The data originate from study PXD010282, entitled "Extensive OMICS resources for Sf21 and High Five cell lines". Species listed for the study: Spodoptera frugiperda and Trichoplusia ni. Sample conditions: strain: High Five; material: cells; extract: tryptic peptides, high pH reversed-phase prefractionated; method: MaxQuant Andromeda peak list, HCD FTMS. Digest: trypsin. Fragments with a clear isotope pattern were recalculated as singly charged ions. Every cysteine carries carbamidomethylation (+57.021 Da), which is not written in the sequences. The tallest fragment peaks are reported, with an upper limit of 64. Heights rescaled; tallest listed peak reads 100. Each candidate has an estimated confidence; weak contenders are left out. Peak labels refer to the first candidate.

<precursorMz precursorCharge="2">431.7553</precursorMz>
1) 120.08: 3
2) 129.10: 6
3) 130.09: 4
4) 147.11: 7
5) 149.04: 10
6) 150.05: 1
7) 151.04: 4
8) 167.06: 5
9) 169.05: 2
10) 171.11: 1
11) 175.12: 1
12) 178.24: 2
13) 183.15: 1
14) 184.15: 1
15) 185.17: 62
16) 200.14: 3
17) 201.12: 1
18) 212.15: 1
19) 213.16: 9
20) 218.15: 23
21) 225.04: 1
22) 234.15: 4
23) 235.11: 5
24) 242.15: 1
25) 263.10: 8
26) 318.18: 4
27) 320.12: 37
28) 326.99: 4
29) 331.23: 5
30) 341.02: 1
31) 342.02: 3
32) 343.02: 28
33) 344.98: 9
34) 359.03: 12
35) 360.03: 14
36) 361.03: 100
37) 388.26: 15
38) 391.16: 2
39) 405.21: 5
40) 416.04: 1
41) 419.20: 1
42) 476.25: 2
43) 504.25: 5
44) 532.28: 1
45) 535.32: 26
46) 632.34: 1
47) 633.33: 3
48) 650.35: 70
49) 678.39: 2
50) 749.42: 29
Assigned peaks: 147.11 = y1+, 218.15 = y2+, 331.23 = y3+, 388.26 = y4+, 535.32 = y5+, 650.35 = y6+, 749.42 = y7+, 213.16 = b2+, 532.28 = b5+, 129.10 = y1-H2O+, 130.09 = y1-NH3+, 200.14 = y2-H2O+, 201.12 = y2-NH3+, 632.34 = y6-H2O+, 633.33 = y6-NH3+, 185.17 = a2+, 171.11 = int GL, 235.11 = int DF-CO, 242.15 = int GLA, 263.10 = int DF, 318.18 = int FGL, 320.12 = int DFG, 419.20 = int VDFG, 120.08 = immonium F
Suggested sequence: LVDFGLAK
Estimated confidence: 99%
Could also be: none found
Modifications: none | Chemical formula: C41H67N9O11 | Error: +0.0 ppm | Intensity explained: 60% | Residues the ladder does not order: none